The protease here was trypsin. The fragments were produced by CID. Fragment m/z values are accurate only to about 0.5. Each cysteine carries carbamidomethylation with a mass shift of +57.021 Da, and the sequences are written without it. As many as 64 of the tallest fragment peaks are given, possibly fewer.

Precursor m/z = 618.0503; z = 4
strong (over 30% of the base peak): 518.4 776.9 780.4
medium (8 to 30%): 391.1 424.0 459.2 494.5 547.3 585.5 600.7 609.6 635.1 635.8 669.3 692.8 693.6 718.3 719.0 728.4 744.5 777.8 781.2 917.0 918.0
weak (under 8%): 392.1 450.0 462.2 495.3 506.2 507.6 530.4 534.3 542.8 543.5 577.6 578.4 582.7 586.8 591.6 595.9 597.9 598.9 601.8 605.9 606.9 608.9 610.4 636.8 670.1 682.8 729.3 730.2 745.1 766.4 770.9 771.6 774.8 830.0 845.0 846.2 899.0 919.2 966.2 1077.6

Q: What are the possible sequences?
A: DGDEHEFSPADPITEVTLKPGSK (prob. 0.99)

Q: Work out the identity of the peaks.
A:
- y12 3+, 424.0
- b8 2+, 459.2
- y15 3+, 518.4
- b11 2+, 600.7
- y12 2+, 635.8
- y13 2+, 692.8
- y14 2+ or y20 3+, 728.4
- y15 2+, 776.9

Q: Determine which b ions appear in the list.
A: b8 and b11.

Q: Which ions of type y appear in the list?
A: y12, y13 and y15.